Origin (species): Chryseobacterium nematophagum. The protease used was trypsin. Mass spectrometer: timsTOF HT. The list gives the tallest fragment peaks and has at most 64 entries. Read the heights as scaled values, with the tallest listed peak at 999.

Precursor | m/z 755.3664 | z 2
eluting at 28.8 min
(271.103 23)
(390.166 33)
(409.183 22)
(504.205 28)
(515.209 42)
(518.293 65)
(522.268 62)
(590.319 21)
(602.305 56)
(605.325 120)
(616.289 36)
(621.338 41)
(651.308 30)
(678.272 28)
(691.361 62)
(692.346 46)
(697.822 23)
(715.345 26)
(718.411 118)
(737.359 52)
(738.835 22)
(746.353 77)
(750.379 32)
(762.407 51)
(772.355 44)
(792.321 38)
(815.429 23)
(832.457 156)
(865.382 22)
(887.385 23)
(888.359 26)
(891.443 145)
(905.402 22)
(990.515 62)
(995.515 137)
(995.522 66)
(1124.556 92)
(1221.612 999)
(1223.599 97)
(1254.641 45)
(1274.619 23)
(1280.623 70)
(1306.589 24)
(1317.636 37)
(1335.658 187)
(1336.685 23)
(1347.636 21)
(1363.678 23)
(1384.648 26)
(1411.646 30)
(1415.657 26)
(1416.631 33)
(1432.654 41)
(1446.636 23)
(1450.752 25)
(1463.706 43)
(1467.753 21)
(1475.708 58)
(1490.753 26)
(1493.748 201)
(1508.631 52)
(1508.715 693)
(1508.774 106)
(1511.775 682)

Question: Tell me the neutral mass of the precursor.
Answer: 1508.718 Da, obtained as 2 × (m/z − 1.00728).

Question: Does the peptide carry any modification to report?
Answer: Nope.

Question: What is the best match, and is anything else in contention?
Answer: {"SSNPEYNLSTNVGK": "firm"}

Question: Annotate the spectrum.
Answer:
* 271.103 = b3-H2O
* 390.166 = internal PEY
* 504.205 = internal NPEY
* 515.209 = b5
* 518.293 = y5
* 602.305 = y11-H2O 2+
* 605.325 = y6
* 678.272 = b6
* 718.411 = y7
* 746.353 = parent-H2O 2+
* 792.321 = b7
* 815.429 = y8-NH3
* 832.457 = y8
* 887.385 = b8-H2O
* 905.402 = b8
* 995.515 = y9
* 1124.556 = y10
* 1221.612 = y11
* 1306.589 = b12
* 1317.636 = y12-H2O
* 1335.658 = y12